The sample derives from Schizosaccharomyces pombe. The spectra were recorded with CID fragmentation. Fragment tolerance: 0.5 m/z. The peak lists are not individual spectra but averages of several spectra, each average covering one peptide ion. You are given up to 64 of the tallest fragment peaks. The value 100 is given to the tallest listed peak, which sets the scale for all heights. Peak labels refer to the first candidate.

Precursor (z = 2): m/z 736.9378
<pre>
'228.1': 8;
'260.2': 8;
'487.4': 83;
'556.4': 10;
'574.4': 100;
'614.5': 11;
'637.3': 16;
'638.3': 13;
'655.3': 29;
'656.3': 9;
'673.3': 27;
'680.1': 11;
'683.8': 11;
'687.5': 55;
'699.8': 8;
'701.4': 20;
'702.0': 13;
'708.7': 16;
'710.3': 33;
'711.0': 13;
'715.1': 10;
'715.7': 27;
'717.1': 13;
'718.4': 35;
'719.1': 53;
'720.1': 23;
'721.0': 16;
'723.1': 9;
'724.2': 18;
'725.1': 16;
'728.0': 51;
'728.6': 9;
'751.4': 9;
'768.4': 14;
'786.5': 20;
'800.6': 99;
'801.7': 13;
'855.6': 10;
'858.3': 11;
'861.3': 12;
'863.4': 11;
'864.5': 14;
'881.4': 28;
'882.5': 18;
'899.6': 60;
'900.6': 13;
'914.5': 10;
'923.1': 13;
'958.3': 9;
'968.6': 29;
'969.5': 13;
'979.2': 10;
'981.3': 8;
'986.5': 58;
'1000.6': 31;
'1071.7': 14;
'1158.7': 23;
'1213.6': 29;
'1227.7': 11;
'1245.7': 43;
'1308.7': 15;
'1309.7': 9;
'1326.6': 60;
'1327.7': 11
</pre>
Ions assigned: 260.2: y2 +LK, 487.4: y4 +NL, 687.5: y6 +LS, 800.6: y7 +I, 899.6: y8 +V, 1000.6: y9 +T, 1071.7: y10 +A, 1158.7: y11 +S, 1245.7: y12 +S, 680.1: y13(2+) +L, 228.1: b2 +NL, 673.3: b7, 786.5: b8 +I, 986.5: b10 +LS, 1213.6: b12 +NL, 1326.6: b13 +L, 1227.7: y12-H2O, 655.3: b7-H2O, 768.4: b8-H2O, 968.6: b10-H2O, 1308.7: b13-H2O, 556.4: b6-H2O or y5-H2O, 574.4: y5 or b6, 728.0: p-H2O(2+), 801.7: y7 isotope, 900.6: y8 isotope, 1327.7: b13 isotope
Best candidate: NLSSATVILSNLLK
Reliability: 0.99
Calculated mass: 1471.8610 Da
Bond coverage: 11 of 13
Protein's organism: Schizosaccharomyces pombe
Residues the ladder does not order: L9-S10, N11-L12